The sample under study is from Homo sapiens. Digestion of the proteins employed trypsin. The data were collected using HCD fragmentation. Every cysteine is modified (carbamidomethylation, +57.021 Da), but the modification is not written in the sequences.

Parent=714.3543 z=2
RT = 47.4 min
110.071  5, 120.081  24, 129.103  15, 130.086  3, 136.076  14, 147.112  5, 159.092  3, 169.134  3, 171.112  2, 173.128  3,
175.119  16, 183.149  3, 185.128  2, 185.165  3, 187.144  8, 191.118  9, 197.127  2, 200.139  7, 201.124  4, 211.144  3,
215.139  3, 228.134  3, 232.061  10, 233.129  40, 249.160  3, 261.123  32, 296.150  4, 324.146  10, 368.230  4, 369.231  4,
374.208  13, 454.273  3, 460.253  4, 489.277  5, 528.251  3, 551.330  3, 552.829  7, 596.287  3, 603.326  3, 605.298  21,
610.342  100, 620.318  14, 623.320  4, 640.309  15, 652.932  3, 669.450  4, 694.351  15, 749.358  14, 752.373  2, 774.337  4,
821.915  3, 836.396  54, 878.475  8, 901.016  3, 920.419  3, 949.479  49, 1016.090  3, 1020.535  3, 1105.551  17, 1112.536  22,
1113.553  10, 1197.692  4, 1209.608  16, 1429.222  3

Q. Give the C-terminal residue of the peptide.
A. Arginine (R).

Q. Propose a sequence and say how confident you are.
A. FAPYLSQ(+0.98)MSNLR [confident, 99%]

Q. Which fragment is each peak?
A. 120.081 F immonium; 136.076 Y immonium; 175.119 y(1); 191.118 a(2); 374.208 internal PYL; 489.277 y(4); 596.287 y(10)-H2O(2+); 605.298 y(10)(2+); 620.318 y(5); 749.358 y(6); 836.396 y(7); 949.479 y(8); 1112.536 y(9); 1209.608 y(10)

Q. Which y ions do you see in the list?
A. y1, y4, y5, y6, y7, y8, y9 and y10.

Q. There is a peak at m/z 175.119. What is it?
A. m/z 175.119, ion y(1), the last residue (R), charge 1+.

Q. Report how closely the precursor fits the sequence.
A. Using the theoretical m/z of 714.3530, one obtains an error of +1.8 ppm.